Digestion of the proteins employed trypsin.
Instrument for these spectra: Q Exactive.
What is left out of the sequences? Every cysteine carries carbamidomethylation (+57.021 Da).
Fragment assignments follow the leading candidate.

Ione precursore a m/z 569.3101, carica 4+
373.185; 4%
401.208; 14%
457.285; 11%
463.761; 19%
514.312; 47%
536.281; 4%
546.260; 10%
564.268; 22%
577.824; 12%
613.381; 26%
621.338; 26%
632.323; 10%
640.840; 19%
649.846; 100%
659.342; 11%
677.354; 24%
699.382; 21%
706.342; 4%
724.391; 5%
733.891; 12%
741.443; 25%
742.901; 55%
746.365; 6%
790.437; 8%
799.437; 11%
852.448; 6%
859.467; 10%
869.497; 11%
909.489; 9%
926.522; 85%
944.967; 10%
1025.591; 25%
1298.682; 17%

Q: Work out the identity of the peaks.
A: {"457.285": "y(4)", "514.312": "y(5) +G", "613.381": "y(6) +V", "741.443": "y(7) +Q", "869.497": "y(8) +Q", "926.522": "y(9) +G", "463.761": "y(9) 2+", "1025.591": "y(10) +V", "577.824": "y(11) 2+ +E", "621.338": "y(12) 2+ +S", "1298.682": "y(13) +G", "649.846": "y(13) 2+", "699.382": "y(14) 2+ +V", "742.901": "y(15) 2+ +S", "799.437": "y(16) 2+ +I", "564.268": "b(5)", "677.354": "b(6) +I", "790.437": "b(7) +I", "909.489": "y(9)-NH3", "640.840": "y(13)-H2O 2+", "733.891": "y(15)-H2O 2+", "546.260": "b(5)-H2O", "659.342": "b(6)-H2O", "859.467": "b(8)-H2O", "401.208": "int(LTGE)"}

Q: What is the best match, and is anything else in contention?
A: YLTGEIISVGSEVGQQVGPGKR (99%)

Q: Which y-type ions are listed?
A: y4, y5, y6, y7, y8, y9, y10, y11, y12, y13, y14, y15 and y16.

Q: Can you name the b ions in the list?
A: b5, b6 and b7.

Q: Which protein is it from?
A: 10 kDa chaperonin 2, chloroplastic (CPN10-2, O80504), residues 86 to 107 (other genes whose proteins hold it: 1).

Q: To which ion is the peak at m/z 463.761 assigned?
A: m/z 463.761 is labelled y(9) 2+, which refers to the last 9 residues (GQQVGPGKR), charge 2+.